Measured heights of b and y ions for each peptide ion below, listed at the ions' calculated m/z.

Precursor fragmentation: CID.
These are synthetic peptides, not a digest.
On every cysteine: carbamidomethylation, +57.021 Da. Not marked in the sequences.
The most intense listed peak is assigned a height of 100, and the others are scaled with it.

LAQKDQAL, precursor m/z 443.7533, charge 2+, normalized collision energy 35
132.10;9 y1
185.13;40 b2
203.14;10 y2
278.66;1 b5^2+
313.19;18 b3
331.20;5 y3
342.69;19 b6^2+
351.69;53 y6^2+
378.21;42 b7^2+
387.21;40 y7^2+
556.31;9 b5
574.32;42 y5
684.37;23 b6
702.38;100 y6
755.40;45 b7
773.42;17 y7

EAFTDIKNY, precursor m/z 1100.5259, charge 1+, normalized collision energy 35
348.16;2 b3
424.22;13 y3
537.30;38 y4
564.23;11 b5
652.33;2 y5
677.31;20 b6
753.38;8 y6
805.41;57 b7
900.45;18 y7
919.45;100 b8
971.48;3 y8

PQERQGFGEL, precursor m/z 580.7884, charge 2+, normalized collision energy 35
226.12;8 b2
318.17;1 y3
355.16;6 b3
422.21;4 b7^2+
450.72;4 b8^2+
465.23;2 y4
511.26;7 b4
515.24;100 b9^2+
522.26;2 y5
532.26;3 y9^2+
639.32;6 b5
650.31;2 y6
696.34;7 b6
806.42;8 y7
843.41;16 b7
900.43;7 b8
935.46;21 y8
1029.47;3 b9
1063.52;4 y9

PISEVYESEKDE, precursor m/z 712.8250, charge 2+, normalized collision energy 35
211.14;4 b2
263.09;6 y2
298.18;7 b3
391.18;15 y3
427.22;16 b4
450.19;10 y7^2+
499.72;3 y8^2+
520.22;7 y4
526.29;24 b5
564.24;3 y9^2+
581.78;10 b10^2+
607.26;37 y5
639.30;100 b11^2+
664.30;4 y11^2+
689.35;21 b6
736.30;19 y6
818.39;19 b7
899.36;61 y7
905.43;4 b8
998.43;20 y8
1034.47;15 b9
1127.47;11 y9
1162.56;13 b10
1214.51;73 y10
1277.59;5 b11
1327.59;4 y11

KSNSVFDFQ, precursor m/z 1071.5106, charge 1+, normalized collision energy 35
417.21;1 b4
516.28;10 b5
556.24;4 y4
655.31;2 y5
663.35;19 b6
742.34;5 y6
778.37;100 b7
856.38;2 y7
925.44;67 b8
943.42;13 y8

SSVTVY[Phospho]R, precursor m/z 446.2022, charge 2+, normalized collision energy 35
175.07;11 b2
274.14;11 b3
309.64;1 y4^2+
375.19;18 b4
402.69;4 y6^2+
418.15;36 y2
474.26;7 b5
517.22;33 y3
618.26;100 y4
717.29;26 b6

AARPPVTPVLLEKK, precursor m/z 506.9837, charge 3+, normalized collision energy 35
147.11;2 y1
247.15;3 b5^2+
275.21;14 y2
296.68;4 b6^2+
299.18;5 b3
315.71;4 y5^2+
347.21;33 b7^2+
365.25;2 y6^2+
395.73;10 b8^2+
396.24;6 b4
404.25;7 y3
413.77;100 y7^2+
445.27;9 b9^2+
464.30;28 y8^2+
493.29;13 b5
501.81;1 b10^2+
517.33;13 y4
558.35;11 b11^2+
592.36;34 b6
610.88;4 y11^2+
622.87;12 b12^2+
630.42;30 y5
686.92;2 b13^2+
688.93;10 y12^2+
693.40;49 b7
724.45;1 y13^2+
729.49;11 y6
826.54;36 y7
889.53;5 b9
927.59;4 y8
1002.61;2 b10

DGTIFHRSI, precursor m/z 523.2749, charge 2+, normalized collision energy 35
173.06;4 b2
219.13;9 y2
256.65;4 y4^2+
274.10;15 b3
330.18;7 y5^2+
375.24;29 y3
387.19;16 b4
414.21;15 b7^2+
437.25;15 y7^2+
457.73;42 b8^2+
465.76;90 y8^2+
512.29;49 y4
534.26;3 b5
659.36;100 y5
671.31;15 b6
772.45;11 y6
827.42;12 b7
914.45;5 b8

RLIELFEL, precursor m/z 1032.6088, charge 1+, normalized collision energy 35
383.28;3 b3
512.32;42 b4
625.40;12 b5
772.47;24 b6
876.51;5 y7
901.51;100 b7

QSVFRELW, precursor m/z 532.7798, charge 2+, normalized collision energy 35
205.10;70 y1
216.10;1 b2
302.17;2 y4^2+
309.67;2 b5^2+
318.18;35 y2
374.19;4 b6^2+
375.70;2 y5^2+
425.23;1 y6^2+
430.73;18 b7^2+
447.22;1 y3
462.23;1 b4
468.75;2 y7^2+
747.38;26 b6
849.46;1 y6
860.46;100 b7

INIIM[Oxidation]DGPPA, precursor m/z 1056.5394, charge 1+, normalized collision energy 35
341.18;10 y4
454.30;4 b4
456.21;3 y5
601.34;21 b5
603.24;42 y6
716.33;67 y7
773.39;100 b7
829.41;13 y8
870.44;22 b8
943.46;3 y9
967.49;14 b9